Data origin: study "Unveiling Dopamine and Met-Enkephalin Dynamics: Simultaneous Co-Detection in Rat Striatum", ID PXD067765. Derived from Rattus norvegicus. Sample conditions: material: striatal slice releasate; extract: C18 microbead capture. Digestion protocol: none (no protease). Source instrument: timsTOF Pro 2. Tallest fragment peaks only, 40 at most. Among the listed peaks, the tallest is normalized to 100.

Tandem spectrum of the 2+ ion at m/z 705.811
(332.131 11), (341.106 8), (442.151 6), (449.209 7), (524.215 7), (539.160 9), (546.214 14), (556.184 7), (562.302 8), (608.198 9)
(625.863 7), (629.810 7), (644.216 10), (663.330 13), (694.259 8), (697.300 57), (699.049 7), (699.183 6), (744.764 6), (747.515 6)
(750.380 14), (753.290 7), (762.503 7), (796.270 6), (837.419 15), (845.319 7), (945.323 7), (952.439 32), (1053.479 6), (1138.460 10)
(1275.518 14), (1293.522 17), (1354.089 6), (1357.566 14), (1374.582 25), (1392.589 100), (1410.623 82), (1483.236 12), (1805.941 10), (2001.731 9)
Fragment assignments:
- y(4), 449.209
- y(5) +L, 562.302
- y(7) +ST, 750.380
- y(8) +S, 837.419
- y(9) +D, 952.439
- y(10) +T, 1053.479
- b(13), 1293.522
- b(4)-NH3, 341.106
- b(5)-NH3, 442.151
- b(6)-H2O, 556.184
- b(7)-NH3, 644.216
- b(12)-H2O, 1138.460
- b(13)-H2O, 1275.518
- precursor-NH3++, 697.300
- precursor, 1410.623
Matches:
- QGGDTDSSTLGHHV, 0.99
Monoisotopic mass: 1409.6171 Da; Backbone bonds with an ion: 7 of 13; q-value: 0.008; Protein's organism: Rattus norvegicus; Neutral mass: 1409.607 Da